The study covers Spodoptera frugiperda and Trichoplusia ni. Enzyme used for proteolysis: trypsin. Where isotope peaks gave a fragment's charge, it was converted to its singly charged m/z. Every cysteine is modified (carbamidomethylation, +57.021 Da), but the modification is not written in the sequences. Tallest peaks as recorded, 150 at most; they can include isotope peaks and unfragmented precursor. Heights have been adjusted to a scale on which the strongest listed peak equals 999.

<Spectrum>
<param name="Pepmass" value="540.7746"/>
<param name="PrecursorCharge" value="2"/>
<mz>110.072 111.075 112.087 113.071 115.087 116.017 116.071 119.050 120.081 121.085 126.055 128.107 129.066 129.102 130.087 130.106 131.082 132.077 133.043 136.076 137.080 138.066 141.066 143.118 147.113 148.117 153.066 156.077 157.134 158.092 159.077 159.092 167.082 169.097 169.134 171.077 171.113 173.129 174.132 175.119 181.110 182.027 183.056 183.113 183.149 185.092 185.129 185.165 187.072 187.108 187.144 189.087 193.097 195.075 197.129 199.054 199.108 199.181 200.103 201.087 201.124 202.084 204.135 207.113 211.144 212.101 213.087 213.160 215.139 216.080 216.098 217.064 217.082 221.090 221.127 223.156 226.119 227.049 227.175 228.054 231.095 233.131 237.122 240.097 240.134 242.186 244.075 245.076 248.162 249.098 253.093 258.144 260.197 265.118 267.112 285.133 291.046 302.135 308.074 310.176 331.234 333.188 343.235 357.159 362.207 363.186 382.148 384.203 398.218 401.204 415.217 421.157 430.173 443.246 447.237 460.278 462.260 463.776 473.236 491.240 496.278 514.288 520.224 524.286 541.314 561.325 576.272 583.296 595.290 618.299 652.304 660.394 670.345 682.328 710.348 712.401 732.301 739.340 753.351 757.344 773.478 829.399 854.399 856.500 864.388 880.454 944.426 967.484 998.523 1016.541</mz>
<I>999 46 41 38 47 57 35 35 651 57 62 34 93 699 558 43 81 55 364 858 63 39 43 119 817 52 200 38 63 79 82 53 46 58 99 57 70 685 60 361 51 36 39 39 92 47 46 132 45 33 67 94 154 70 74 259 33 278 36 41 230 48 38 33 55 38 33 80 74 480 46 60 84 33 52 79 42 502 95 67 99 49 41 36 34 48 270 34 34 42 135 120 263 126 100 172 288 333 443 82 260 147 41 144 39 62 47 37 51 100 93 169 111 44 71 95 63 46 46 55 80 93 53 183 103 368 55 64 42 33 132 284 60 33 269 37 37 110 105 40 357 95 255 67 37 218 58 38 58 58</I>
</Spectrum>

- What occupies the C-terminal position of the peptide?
  K, that is, lysine.

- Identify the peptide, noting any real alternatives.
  {"CM(+15.99)LVTEALK": 0.99}

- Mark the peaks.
  m/z 147.113: y_1+
m/z 260.197: y_2+
m/z 331.234: y_3+
m/z 460.278: y_4+
m/z 561.325: y_5+
m/z 660.394: y_6+
m/z 773.478: y_7+
m/z 308.074: b_2+
m/z 421.157: b_3+
m/z 520.224: b_4+
m/z 129.102: y_1-H2O+
m/z 130.087: y_1-NH3+
m/z 242.186: y_2-H2O+
m/z 443.246: y_4-NH3+
m/z 244.075: b_2-CH4SO+
m/z 357.159: b_3-CH4SO+
m/z 732.301: b_6-H2O+
m/z 133.043: a_1+
m/z 302.135: internal TEA
m/z 401.204: internal VTEA
m/z 415.217: internal TEAL
m/z 130.106: y_1-H2O+ iso1
m/z 148.117: y_1+ iso1
m/z 245.076: b_2-CH4SO+ iso1

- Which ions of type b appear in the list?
  b2, b3 and b4.